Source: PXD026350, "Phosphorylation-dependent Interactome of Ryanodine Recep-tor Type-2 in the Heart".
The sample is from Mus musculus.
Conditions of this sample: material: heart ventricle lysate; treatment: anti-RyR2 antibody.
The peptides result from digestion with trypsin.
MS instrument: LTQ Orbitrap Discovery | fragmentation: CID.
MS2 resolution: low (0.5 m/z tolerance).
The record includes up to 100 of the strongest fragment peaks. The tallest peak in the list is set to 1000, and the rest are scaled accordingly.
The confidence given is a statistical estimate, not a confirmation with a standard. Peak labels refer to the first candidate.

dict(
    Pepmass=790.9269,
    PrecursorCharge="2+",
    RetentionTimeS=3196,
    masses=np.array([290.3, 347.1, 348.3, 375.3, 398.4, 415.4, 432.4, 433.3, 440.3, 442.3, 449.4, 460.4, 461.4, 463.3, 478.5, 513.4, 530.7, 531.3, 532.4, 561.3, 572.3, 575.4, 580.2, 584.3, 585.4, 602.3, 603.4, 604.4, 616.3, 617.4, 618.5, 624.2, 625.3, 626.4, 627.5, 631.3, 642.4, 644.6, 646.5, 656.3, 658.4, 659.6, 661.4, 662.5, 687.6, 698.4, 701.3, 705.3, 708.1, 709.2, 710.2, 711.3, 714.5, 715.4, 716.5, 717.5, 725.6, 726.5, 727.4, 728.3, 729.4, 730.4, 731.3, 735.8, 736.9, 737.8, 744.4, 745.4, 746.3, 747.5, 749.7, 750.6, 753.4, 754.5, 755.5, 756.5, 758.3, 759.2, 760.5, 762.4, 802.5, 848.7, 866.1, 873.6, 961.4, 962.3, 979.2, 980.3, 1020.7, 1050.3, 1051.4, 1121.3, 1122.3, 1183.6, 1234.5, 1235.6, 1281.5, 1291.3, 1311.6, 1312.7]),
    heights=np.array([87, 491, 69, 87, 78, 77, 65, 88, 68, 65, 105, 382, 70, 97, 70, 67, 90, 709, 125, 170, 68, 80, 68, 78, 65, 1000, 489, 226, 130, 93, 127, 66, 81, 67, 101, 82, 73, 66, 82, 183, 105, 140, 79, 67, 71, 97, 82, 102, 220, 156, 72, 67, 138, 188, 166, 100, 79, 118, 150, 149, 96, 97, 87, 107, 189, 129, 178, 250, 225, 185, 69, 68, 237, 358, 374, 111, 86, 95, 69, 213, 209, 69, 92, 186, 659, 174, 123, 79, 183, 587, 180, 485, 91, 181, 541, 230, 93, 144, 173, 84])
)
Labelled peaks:
- y(2), 290.3
- y(3), 347.1
- y(4), 460.4
- y(5), 531.3
- y(6), 602.3
- y(7), 715.4
- y(8), 802.5
- y(9), 873.6
- y(10), 1020.7
- y(11), 1183.6
- y(12), 1311.6
- b(3), 398.4
- b(4), 561.3
- b(11), 1234.5
- y(4)-H2O, 442.3
- y(5)-H2O, 513.4
- y(6)-H2O, 584.3
- y(7)-NH3, 698.4
- b(6)-NH3, 762.4
- y(4) isotope, 461.4
- y(5) isotope, 532.4
- y(6) isotope, 603.4
- b(11) isotope, 1235.6
- y(12) isotope, 1312.7
Interpretation: [Carbamidomethyl]-VIQYFASIAAIGDR
Certainty: 75%
Not ruled out: anything else 25%
Neutral mass: 1579.839 Da